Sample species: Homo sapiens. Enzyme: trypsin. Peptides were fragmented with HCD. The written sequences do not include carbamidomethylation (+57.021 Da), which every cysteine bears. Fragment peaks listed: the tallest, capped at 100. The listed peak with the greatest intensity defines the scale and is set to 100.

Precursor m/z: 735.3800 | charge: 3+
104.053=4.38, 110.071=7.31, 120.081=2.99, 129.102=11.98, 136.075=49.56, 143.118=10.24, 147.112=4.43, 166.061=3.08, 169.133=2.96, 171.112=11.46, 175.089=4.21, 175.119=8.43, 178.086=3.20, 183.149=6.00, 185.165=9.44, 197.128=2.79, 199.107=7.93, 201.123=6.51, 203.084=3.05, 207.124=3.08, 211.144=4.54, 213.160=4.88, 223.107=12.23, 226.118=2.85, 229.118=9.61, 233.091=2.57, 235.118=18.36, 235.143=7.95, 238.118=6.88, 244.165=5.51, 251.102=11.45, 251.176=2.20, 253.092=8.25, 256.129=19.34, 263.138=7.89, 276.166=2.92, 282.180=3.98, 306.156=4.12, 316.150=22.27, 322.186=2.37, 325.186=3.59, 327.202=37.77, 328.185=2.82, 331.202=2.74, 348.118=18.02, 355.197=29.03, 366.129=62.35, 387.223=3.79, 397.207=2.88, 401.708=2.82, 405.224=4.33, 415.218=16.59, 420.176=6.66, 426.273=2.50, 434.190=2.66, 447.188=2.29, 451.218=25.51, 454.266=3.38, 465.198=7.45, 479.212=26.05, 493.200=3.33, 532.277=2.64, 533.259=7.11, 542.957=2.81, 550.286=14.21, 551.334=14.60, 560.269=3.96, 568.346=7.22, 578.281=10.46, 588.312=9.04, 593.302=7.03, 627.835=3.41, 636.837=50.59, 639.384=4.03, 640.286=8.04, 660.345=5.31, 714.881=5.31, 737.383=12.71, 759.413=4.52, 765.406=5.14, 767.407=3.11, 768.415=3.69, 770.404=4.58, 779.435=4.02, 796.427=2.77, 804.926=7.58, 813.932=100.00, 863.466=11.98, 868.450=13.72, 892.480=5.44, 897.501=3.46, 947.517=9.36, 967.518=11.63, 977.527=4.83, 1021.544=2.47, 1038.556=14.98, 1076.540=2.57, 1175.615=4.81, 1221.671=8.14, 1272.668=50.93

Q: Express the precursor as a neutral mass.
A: Take the m/z, subtract 1.00728, multiply what remains by 3, and you get 2203.118 Da.

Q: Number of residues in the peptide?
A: It contains 20 residues.

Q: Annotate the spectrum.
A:
* 110.071 = imm H
* 120.081 = imm F
* 136.075 = imm Y
* 143.118 = int(AV-CO)
* 169.133 = int(VP-CO)
* 171.112 = int(AV)
* 175.119 = y1
* 185.165 = int(LV-CO)
* 197.128 = int(VP)
* 199.107 = int(PT)
* 201.123 = int(VT)
* 207.124 = int(PH-CO)
* 213.160 = int(LV)
* 223.107 = a2
* 229.118 = int(DL)
* 233.091 = b2-H2O
* 235.118 = int(PH)
* 238.118 = int(PTG-H2O)
* 251.102 = b2
* 256.129 = int(PTG)
* 276.166 = y4²⁺
* 306.156 = int(PHA)
* 316.150 = int(SDL)
* 322.186 = y2
* 328.185 = int(DLV)
* 348.118 = b3-H2O
* 355.197 = int(VPTG)
* 366.129 = b3
* 405.224 = int(VPHA)
* 415.218 = int(SDLV)
* 451.218 = a4
* 479.212 = b4
* 550.286 = a5
* 551.334 = y4
* 560.269 = b5-H2O
* 578.281 = b5
* 588.312 = y10²⁺
* 627.835 = y11-H2O²⁺
* 636.837 = y11²⁺
* 714.881 = y13²⁺
* 765.406 = y14²⁺
* 767.407 = y6
* 804.926 = y15-H2O²⁺
* 813.932 = y15²⁺
* 863.466 = y16²⁺
* 868.450 = y7
* 967.518 = y8
* 977.527 = y18²⁺
* 1038.556 = y9
* 1175.615 = y10
* 1272.668 = y11

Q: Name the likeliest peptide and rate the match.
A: YSDLVPTGVPHAVTTDTKFR
Est. probability: 0.99
Lower-ranked matches: n/a

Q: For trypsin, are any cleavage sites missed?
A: 1 in total, after K18.